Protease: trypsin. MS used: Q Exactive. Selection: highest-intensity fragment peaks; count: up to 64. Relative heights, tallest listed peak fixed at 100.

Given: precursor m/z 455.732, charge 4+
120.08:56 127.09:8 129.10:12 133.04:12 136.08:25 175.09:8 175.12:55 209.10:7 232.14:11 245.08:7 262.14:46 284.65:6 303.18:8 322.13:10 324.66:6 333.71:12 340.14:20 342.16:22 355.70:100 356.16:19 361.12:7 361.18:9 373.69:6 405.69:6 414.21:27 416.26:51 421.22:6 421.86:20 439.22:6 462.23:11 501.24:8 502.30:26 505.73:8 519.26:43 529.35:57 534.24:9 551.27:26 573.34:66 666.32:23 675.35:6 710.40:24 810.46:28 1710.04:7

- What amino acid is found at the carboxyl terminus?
  Arginine, R.

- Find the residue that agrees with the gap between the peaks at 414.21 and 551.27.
  Gap of 137.06 observed, consistent with residue mass 137.06 for histidine (H).

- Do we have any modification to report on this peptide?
  Yes. Reportable: carbamidomethylation on C5.

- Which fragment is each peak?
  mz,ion
529.35,y4
175.12,y1
416.26,y3
810.46,y7
414.21,b3
551.27,b4
356.16,b5++
333.71,y5++
133.04,imm C(cam)
534.24,b9++
303.18,y2
505.73,b8++

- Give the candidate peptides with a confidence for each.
  RQEHC[Carbamidomethyl]AEVGSHLIQR - secure, 99%

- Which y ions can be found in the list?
  y1, y2, y3, y4, y5 and y7.

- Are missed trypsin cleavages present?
  1, after R1.